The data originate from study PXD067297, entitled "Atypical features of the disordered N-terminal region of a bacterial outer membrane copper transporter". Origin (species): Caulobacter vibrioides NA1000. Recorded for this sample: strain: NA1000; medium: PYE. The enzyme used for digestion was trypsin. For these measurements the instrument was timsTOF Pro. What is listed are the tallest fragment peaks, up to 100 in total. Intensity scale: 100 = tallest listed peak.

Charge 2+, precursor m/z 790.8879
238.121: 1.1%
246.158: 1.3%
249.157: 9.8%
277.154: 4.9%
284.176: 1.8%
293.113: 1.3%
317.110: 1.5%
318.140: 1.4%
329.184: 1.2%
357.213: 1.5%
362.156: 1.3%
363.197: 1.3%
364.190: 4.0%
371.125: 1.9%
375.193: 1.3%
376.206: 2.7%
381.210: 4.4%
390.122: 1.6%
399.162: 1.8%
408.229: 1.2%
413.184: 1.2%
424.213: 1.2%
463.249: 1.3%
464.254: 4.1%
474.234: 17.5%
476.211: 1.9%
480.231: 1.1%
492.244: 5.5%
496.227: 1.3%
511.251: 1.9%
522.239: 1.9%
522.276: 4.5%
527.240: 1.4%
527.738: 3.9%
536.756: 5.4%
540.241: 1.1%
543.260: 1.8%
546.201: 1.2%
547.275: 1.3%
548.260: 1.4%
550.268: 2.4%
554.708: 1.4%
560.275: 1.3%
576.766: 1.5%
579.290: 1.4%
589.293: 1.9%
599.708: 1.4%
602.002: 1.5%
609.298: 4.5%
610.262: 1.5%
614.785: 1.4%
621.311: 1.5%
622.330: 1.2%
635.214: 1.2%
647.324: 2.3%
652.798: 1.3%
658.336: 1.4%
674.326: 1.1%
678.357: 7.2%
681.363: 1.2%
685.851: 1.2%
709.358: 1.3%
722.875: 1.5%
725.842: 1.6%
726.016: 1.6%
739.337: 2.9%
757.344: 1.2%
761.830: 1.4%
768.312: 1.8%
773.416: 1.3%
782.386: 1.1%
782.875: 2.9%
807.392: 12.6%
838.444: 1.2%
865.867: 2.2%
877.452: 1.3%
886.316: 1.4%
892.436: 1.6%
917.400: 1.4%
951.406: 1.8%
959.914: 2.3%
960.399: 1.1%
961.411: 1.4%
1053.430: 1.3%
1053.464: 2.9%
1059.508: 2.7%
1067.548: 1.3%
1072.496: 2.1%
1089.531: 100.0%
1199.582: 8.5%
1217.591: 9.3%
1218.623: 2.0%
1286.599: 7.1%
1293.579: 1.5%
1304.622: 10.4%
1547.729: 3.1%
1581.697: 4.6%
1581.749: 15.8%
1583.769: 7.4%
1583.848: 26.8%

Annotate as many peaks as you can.
y2 +AR (246.158) | y3 +E (375.193) | y6 +GVF (678.357) | y7 +E (807.392) | y10 +PGQ (1089.531) | y11 +Q (1217.591) | y11(2+) (609.298) | y12 +S (1304.622) | y13(2+) +L (709.358) | b2 +YL (277.154) | b3 +S (364.190) | b4 +Q (492.244) | b5 +P (589.293) | b10 (1059.508) | y10-NH3 (1072.496) | y10-NH3(2+) (536.756) | y11-H2O (1199.582) | y12-H2O (1286.599) | b4-H2O (474.234) | b7-NH3 (757.344) | a2 (249.157) | p-NH3(2+) (782.386)

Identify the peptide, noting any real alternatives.
- YLSQPGQEGVFEAR [0.99]

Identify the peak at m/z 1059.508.
m/z 1059.508 represents b10, namely the first 10 residues (YLSQPGQEGV), charge 1+.

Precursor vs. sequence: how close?
Calculation gives m/z 790.8888, hence an error of -1.2 ppm.

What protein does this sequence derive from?
D-xylonate dehydratase (xylD, Q9A9Z2), residues 412 to 425.

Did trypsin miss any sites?
Missed cleavages: none.